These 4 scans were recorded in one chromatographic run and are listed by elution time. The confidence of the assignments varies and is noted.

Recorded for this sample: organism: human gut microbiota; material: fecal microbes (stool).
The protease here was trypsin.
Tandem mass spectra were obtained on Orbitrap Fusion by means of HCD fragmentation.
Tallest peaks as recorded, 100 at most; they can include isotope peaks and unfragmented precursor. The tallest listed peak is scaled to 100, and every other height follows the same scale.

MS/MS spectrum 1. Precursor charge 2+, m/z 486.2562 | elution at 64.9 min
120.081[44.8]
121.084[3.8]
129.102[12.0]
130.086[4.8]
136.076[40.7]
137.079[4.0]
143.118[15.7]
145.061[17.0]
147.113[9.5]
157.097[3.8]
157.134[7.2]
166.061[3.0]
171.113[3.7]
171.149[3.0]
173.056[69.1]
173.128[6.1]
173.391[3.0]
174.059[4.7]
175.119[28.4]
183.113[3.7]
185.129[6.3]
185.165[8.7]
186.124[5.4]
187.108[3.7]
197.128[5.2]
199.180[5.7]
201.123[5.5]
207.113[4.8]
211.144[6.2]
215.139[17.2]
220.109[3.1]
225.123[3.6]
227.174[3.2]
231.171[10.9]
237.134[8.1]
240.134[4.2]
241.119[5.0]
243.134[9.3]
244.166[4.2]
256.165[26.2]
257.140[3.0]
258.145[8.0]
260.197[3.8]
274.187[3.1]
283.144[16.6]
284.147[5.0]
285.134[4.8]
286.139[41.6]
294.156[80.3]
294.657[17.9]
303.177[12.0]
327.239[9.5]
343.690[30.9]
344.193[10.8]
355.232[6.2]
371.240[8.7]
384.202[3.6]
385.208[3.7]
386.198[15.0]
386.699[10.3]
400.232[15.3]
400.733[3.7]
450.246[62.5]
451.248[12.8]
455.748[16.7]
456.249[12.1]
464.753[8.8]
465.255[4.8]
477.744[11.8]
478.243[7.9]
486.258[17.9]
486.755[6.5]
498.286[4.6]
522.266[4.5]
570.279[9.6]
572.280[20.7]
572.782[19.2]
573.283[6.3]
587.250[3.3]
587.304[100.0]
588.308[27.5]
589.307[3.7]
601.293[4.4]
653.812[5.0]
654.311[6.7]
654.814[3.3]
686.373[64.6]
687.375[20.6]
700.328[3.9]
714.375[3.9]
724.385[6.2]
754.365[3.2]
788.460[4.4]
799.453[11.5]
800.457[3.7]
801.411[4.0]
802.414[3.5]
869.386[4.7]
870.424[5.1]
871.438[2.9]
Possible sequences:
#1 (carb)-EIVHFQR	highly likely
Elemental formula: C43H66N14O12; Monoisotopic mass: 970.4985 Da; Precursor neutral mass: 970.498 Da
Assigned peaks:
175.12  y1
303.18  y2
450.25  y3
587.30  y4
294.16  y4 2+
686.37  y5
343.69  y5 2+
799.45  y6
400.23  y6 2+
173.06  b1
286.14  b2
385.21  b3
522.27  b4
570.28  y4-NH3
145.06  a1
258.15  a2
477.74  p-NH3 2+
486.26  p 2+
237.13  internal VH
257.14  internal HF-CO
285.13  internal HF
384.20  internal VHF
120.08  imm. F
121.08  imm. F isotope
174.06  b1 isotope
294.66  y4 2+ isotope
344.19  y5 2+ isotope
400.73  y6 2+ isotope
451.25  y3 isotope
478.24  p-NH3 2+ isotope
486.76  p 2+ isotope
588.31  y4 isotope
589.31  y4 2nd isotope
687.38  y5 isotope
800.46  y6 isotope

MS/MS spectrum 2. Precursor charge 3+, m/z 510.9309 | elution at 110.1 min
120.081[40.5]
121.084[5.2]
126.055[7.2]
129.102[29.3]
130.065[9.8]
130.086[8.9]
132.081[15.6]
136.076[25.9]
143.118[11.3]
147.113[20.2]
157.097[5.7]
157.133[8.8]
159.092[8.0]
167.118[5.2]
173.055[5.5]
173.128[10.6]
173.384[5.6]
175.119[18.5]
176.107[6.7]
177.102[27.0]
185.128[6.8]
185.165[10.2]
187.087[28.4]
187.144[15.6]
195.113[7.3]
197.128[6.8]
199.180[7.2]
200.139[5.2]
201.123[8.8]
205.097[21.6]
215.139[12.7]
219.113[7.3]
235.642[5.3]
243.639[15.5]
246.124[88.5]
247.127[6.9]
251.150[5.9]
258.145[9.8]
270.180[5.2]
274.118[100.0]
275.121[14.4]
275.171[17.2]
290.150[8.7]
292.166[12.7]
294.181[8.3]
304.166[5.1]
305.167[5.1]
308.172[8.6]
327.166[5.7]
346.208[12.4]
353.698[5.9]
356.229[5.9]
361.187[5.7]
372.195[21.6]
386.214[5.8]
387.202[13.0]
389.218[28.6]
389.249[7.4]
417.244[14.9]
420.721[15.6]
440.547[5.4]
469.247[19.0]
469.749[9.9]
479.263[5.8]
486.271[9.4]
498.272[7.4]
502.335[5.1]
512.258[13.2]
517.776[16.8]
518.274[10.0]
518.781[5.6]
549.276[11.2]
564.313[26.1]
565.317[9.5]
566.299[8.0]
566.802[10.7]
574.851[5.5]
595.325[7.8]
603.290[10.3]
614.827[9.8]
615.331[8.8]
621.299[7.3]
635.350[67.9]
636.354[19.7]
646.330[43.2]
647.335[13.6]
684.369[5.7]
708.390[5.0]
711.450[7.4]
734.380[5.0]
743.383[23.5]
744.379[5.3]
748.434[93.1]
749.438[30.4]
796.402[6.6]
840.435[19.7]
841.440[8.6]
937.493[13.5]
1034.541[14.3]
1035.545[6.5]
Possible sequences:
#1 PPDRQPPLQDPDR	less likely
#2 ATC(cam)SLLPPPSFSPR via the M+1 peak	less likely
More than one peptide fits the precursor and some of the fragments.
Precursor neutral mass: 1529.771 Da
Assigned peaks for the first candidate:
175.12  y1
290.15  y2
387.20  y3
743.38  y6
372.20  y6 2+
840.44  y7
420.72  y7 2+
937.49  y8
469.25  y8 2+
195.11  b2
177.10  b2-H2O
167.12  a2
469.75  y8 2+ isotope
841.44  y7 isotope

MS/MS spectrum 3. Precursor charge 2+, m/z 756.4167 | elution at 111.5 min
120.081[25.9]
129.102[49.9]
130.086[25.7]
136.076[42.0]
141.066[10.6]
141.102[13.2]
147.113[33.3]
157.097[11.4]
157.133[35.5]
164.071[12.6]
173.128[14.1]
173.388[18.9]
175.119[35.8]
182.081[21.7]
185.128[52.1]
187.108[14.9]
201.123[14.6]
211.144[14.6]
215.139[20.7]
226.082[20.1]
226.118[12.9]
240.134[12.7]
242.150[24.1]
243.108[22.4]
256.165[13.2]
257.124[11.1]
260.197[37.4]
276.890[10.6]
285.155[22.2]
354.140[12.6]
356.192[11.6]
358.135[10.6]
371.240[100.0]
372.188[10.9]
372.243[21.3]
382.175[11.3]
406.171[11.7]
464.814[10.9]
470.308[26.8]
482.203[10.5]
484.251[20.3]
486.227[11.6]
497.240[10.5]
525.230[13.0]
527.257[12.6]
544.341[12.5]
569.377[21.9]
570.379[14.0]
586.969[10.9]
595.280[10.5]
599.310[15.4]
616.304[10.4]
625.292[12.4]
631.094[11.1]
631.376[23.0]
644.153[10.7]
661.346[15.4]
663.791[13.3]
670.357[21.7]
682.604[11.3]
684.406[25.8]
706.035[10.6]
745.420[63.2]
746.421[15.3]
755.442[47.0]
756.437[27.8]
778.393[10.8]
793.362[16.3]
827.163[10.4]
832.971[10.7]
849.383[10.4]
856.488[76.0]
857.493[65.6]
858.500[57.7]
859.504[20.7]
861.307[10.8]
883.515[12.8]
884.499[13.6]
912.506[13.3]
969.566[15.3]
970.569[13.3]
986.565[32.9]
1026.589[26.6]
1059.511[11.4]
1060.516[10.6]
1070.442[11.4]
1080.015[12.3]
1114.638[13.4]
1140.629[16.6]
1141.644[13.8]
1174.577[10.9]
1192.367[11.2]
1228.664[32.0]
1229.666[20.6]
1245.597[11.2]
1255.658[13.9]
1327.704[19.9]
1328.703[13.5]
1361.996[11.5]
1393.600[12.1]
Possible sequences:
#1 ALADNGLTADVVPVR via the M+1 peak	almost certain
Elemental formula: C65H111N19O22; Monoisotopic mass: 1509.8151 Da; Precursor neutral mass: 1510.819 Da (M+1 peak)
Assigned peaks:
175.12  y1
371.24  y3
470.31  y4
569.38  y5
684.41  y6
856.49  y8
969.57  y9
1026.59  y10
1140.63  y11
1255.66  y12
185.13  b2
256.17  b3
525.23  b6-NH3
157.13  a2
285.16  internal NGL
358.14  internal ADNG
372.24  y3 isotope
570.38  y5 isotope
857.49  y8 isotope
858.50  y8 2nd isotope
859.50  y8 3rd isotope
970.57  y9 isotope

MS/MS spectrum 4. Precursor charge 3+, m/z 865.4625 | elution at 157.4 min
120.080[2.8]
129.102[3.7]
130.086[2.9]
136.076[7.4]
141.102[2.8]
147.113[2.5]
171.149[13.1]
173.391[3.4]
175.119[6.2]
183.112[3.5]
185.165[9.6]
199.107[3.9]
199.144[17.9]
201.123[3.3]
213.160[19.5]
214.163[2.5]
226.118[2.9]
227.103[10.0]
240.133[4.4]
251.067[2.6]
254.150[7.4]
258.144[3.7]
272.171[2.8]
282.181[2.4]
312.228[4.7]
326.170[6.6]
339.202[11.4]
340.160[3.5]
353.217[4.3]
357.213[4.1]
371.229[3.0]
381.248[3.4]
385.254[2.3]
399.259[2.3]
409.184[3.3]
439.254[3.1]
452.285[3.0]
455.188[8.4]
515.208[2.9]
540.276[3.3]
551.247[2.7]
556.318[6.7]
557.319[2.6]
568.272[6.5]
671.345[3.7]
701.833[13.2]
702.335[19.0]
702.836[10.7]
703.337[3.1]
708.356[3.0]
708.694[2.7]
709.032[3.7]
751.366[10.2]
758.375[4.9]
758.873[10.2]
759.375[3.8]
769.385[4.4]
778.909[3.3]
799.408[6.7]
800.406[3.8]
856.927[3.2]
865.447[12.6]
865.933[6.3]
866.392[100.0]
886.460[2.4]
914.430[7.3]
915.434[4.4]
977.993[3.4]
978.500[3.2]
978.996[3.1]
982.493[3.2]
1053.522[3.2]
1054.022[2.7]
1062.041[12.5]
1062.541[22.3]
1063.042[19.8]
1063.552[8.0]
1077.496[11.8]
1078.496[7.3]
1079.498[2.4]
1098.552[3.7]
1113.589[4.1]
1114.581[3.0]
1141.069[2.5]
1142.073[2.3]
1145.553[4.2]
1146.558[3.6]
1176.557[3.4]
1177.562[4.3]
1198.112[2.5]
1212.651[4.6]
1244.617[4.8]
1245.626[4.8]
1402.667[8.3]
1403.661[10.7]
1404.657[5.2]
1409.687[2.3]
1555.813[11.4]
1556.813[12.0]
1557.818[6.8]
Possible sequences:
#1 VVISAPAGNDLPTIVYNVNHEELK via the M+2 peak	almost certain
Elemental formula: C116H186N30O37; Monoisotopic mass: 2591.3595 Da; Precursor neutral mass: 2593.366 Da (M+2 peak)
Assigned peaks:
147.11  y1
769.39  y6
982.49  y8
1145.55  y9
1244.62  y10
1555.81  y13
977.99  y17 2+
1062.04  y19 2+
1141.07  y21 2+
199.14  b2
312.23  b3
399.26  b4
129.10  y1-H2O
130.09  y1-NH3
371.23  y3-H2O
751.37  y6-H2O
1053.52  y19-NH3 2+
381.25  b4-H2O
452.29  b5-H2O
171.15  a2
226.12  internal PAG
240.13  internal APA
326.17  internal DLP
340.16  internal PAGN
455.19  internal PAGND
568.27  internal PAGNDL
136.08  imm. Y
978.50  y17 2+ isotope
979.00  y17 2+ 2nd isotope
1054.02  y19-NH3 2+ isotope
1062.54  y19 2+ isotope
1063.04  y19 2+ 2nd isotope
1063.55  y19 2+ 3rd isotope
1146.56  y9 isotope
1245.63  y10 isotope
1556.81  y13 isotope
1557.82  y13 2nd isotope